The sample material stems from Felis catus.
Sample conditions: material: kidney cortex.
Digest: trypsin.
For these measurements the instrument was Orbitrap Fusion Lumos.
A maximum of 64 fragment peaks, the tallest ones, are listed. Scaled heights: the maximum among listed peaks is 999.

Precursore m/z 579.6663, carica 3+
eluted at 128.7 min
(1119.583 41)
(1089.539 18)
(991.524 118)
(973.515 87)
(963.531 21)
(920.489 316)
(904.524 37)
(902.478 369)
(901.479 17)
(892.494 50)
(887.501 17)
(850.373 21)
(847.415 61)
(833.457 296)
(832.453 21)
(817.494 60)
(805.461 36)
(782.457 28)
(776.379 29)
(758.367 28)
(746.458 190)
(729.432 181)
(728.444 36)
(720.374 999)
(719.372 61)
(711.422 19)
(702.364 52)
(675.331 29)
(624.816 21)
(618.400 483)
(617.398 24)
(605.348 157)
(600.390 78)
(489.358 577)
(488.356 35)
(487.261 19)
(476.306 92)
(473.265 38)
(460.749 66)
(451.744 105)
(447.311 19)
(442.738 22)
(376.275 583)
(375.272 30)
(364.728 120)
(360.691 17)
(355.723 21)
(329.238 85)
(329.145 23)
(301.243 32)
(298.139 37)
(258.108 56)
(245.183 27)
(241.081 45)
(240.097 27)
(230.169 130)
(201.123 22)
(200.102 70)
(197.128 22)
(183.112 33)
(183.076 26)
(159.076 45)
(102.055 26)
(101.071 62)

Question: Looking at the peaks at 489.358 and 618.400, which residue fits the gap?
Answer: Delta = 129.042; match: glutamate (E) (residue mass 129.043).

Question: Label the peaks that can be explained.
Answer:
ion	m/z
imm(Q)	101.071
imm(E)	102.055
internal-SA	159.076
internal-LS-H2O	183.112
internal-AQ	200.102
internal-LS	201.123
intact tag	230.169
internal-QE-H2O	240.097
y2++	245.183
internal-QE	258.108
a1	301.243
internal-AQE	329.145
b1	329.238
y4-H2O++	364.728
y1	376.275
b2	476.306
y2	489.358
y3-H2O	600.390
b3	605.348
y3	618.400
b4-H2O	702.364
b4	720.374
y4-H2O	728.444
y4-NH3	729.432
y4	746.458
a5	805.461
y5	817.494
b5	833.457
y6-NH3	887.501
a6	892.494
b6-H2O	902.478
y6	904.524
b6	920.489
a7	963.531
b7-H2O	973.515
b7	991.524
b8	1119.583

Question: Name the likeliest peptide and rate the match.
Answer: [TMT6plex]-VFEDLSAQELK[TMT6plex], very high, 99%

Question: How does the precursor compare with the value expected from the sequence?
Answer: A theoretical m/z of 579.6660 puts the error at +0.5 ppm.

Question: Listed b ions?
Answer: b1, b2, b3, b4, b5, b6, b7 and b8.